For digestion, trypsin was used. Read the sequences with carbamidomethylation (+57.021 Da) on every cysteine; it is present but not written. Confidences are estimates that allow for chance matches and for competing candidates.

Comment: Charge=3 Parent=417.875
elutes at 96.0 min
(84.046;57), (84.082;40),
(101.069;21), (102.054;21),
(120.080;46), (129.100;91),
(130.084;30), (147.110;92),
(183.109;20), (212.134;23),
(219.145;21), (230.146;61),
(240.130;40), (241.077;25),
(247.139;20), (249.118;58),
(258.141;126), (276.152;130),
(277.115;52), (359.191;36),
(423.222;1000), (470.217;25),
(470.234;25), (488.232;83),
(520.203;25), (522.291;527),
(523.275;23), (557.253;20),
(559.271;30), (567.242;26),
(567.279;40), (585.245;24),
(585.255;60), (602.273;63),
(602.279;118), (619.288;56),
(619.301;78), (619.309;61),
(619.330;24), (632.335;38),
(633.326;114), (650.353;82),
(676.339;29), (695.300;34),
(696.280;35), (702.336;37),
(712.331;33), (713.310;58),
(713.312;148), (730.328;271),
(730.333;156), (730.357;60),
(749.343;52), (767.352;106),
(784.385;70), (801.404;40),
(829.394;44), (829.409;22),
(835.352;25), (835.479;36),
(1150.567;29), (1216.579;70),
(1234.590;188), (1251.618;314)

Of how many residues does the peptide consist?
It contains 10 residues.

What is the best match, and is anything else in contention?
TKEENQVFEK
Confidence: almost certain, 99%

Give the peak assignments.
423.22 y(3); 522.29 y(4); 1251.62 precursor; 730.33 b(6); 276.15 y(2); 258.14 y(2)-H2O; 602.28 b(5); 633.33 y(5)-NH3; 147.11 y(1); 129.10 y(1)-H2O; 488.23 b(4); 650.35 y(5); 230.15 b(2); 585.26 b(5)-NH3; 713.31 b(6)-NH3; 277.12 int(FE); 120.08 Imm-F; 567.28 y(9)-NH3++; 801.40 a(7); 632.34 y(5)-H2O; 702.34 a(6); 359.19 b(3); 712.33 b(6)-H2O; 130.08 y(1)-NH3; 1150.57 y(9); 470.22 b(4)-H2O; 829.41 b(7); 101.07 Imm-Q; 102.05 Imm-E

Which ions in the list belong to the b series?
b2, b3, b4, b5, b6 and b7.

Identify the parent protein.
Phosphoenolpyruvate synthase (ppsA, Q9ZMV4, Helicobacter pylori), residues 346 to 355.

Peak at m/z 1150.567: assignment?
m/z 1150.567 represents y(9), namely the last 9 residues (KEENQVFEK), charge 1+.